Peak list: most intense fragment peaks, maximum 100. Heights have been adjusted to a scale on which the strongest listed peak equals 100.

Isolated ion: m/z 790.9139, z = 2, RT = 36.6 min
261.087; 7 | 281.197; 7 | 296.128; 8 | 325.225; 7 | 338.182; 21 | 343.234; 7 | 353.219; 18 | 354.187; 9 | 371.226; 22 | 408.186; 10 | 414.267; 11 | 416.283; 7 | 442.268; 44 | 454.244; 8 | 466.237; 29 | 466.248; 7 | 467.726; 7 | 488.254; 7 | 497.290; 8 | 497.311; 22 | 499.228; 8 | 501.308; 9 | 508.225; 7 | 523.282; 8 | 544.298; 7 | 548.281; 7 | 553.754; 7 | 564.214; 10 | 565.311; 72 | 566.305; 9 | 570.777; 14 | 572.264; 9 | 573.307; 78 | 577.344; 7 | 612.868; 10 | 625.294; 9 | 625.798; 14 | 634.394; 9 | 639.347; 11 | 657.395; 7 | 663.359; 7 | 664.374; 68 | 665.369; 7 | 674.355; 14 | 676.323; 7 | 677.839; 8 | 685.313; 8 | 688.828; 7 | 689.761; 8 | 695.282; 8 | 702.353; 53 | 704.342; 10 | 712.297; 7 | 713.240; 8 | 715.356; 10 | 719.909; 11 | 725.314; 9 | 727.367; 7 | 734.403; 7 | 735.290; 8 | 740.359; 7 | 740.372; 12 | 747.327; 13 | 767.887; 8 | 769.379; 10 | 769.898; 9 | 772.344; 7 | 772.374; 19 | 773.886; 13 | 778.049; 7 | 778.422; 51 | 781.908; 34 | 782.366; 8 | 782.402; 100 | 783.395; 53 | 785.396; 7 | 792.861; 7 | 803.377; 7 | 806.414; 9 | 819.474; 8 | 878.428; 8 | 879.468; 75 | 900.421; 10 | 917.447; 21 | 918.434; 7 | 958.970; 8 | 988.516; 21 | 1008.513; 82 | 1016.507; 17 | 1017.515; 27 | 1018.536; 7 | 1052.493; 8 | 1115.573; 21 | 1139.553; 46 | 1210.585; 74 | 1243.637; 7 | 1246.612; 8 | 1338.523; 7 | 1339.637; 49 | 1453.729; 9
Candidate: KLEAMETNVVQYR, secure, 99%
Mods: none
Elemental formula: C68H113N19O22S
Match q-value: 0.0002
Measured neutral mass: 1579.813 Da
Assignments:
  338.182 y2
  343.234 a3
  353.219 b3-H2O
  371.226 b3
  442.268 b4
  466.237 y3
  548.281 y4-NH3
  565.311 y4
  573.307 b5
  664.374 y5
  674.355 a6
  685.313 b6-NH3
  702.353 b6
  778.422 y6
  781.908 precursor-H2O^2
  782.402 precursor-NH3^2
  785.396 b7-H2O
  879.468 y7
  900.421 b8-NH3
  917.447 b8
  988.516 a9
  1008.513 y8
  1016.507 b9
  1115.573 b10
  1139.553 y9
  1210.585 y10
  1243.637 b11
  1339.637 y11

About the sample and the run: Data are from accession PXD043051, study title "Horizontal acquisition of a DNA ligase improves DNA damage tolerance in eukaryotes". The sample material stems from Adineta vaga. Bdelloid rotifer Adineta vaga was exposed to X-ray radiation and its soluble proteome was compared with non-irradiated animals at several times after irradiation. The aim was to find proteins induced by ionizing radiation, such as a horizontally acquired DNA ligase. Experimental condition: material: whole animal soluble protein extract. Proteolysis was carried out with trypsin. Spectra from timsTOF Pro.